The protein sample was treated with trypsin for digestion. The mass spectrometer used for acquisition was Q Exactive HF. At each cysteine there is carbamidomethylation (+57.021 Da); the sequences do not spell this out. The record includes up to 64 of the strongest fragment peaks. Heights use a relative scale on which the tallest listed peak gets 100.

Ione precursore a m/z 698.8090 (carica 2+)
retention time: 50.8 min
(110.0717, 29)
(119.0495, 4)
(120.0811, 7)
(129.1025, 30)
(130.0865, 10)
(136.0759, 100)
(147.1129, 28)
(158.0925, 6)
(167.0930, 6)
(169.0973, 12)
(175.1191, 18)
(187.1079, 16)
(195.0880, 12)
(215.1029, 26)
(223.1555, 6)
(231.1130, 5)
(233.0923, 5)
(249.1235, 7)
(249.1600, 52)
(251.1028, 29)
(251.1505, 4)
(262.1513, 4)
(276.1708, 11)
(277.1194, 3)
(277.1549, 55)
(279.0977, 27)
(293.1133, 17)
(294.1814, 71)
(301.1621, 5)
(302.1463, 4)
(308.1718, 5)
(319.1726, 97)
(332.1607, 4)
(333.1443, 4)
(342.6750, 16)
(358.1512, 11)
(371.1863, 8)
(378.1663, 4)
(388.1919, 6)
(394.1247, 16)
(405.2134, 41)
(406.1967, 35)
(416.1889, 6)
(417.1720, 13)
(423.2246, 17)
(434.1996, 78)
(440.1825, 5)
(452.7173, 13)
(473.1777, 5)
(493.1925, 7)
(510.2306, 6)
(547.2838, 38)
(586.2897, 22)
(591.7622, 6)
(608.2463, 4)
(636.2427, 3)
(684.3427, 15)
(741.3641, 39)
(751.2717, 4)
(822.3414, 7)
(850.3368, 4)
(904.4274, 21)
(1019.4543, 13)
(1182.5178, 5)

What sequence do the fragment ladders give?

The precursor ion at m/z 698.8090 carries charge 2+, so its neutral mass is 1395.603 Da.

y ions: C-terminus first, starting mass water plus a proton (19.018):
y1 175.1191: +156.1013 = R
y2 262.1513: +87.0322 = S
y3 319.1726: +57.0213 = G
y4 434.1996: +115.0270 = tentatively D
y5 547.2838: +113.0842 = L/I
y6 684.3427: +137.0589 = H
y7 741.3641: +57.0214 = G
y8 904.4274: +163.0633 = Y
y9 1019.4543: +115.0269 = D
y10 1182.5178: +163.0635 = Y
Interval from the last y ion to the full peptide (MH+): 214.09 = a mass that would fit D + V

b-ion series, N-terminus onward, starting at 1.007 (a proton):
b2 215.1029: +214.0956 = a mass that would fit D + V
b3 378.1663: +163.0634 = Y
b4 493.1925: +115.0262 = D
b ion 850.3368: +357.1443 = an unread stretch

These steps get as far as {214.0956}YDYGHL{115.0270}GSR, leaving the gaps open. L stands for leucine or isoleucine, which have the same mass.

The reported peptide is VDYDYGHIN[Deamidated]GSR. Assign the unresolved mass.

214.0956: VD, 214.095 by calculation
115.0270: N[Deamidated], 115.027 by calculation
Whole peptide: calculated 1395.606 Da, measured 1395.603.

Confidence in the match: 0.99
Peak annotations: {"imm H": 110.0717, "imm Y": 136.0759, "y(1)-NH3": 158.0925, "internal-GH-CO": 167.0930, "y(1)": 175.1191, "a(2)": 187.1079, "internal-GH": 195.0880, "b(2)": 215.1029, "internal-HI-CO": 223.1555, "internal-DY-CO": 251.1028, "internal-HI": 251.1505, "y(2)": 262.1513, "internal-DY": 279.0977, "y(3)-H2O": 301.1621, "y(3)-NH3": 302.1463, "internal-GHI": 308.1718, "y(3)": 319.1726, "y(6)^2": 342.6750, "internal-YGH": 358.1512, "y(7)^2": 371.1863, "b(3)": 378.1663, "internal-DYD": 394.1247, "y(4)-H2O": 416.1889, "y(4)-NH3": 417.1720, "y(4)": 434.1996, "y(8)^2": 452.7173, "internal-DYGH": 473.1777, "b(4)": 493.1925, "y(9)^2": 510.2306, "y(5)": 547.2838, "y(10)^2": 591.7622, "y(6)": 684.3427, "y(7)": 741.3641, "a(7)": 822.3414, "b(7)": 850.3368, "y(8)": 904.4274, "y(9)": 1019.4543, "y(10)": 1182.5178}